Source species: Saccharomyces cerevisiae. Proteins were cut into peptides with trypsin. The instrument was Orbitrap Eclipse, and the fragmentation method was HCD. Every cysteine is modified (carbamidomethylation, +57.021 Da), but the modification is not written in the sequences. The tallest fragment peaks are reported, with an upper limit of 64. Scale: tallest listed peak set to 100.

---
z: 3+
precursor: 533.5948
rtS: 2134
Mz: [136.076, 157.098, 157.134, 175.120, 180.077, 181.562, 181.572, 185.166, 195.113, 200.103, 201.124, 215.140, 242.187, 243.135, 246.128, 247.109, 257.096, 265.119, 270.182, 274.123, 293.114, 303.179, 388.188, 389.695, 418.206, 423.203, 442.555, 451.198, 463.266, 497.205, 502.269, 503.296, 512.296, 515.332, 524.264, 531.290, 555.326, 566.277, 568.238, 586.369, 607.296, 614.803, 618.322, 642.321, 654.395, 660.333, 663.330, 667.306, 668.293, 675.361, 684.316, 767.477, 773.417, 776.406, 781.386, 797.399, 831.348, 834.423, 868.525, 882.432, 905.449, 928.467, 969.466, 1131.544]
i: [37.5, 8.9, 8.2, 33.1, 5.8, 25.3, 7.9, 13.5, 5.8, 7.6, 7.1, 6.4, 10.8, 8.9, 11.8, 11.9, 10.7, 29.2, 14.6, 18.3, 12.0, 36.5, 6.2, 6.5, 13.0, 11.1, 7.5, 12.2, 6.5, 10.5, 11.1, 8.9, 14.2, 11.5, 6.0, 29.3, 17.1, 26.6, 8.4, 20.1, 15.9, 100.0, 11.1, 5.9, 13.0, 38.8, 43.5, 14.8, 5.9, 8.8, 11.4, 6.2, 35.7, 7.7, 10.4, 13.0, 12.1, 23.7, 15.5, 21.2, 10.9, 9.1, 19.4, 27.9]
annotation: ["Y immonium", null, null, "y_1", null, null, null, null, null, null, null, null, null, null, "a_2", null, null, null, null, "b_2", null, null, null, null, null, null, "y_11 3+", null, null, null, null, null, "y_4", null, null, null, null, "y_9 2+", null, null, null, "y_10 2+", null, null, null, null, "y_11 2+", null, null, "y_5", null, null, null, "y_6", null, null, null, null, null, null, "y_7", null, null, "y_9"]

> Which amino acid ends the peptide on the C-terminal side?
R, arginine.

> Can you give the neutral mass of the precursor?
A neutral mass of 1597.763 Da follows from (m/z − 1.00728) × 3.

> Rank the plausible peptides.
LCPPPEETYSLHR
Posterior probability: 99%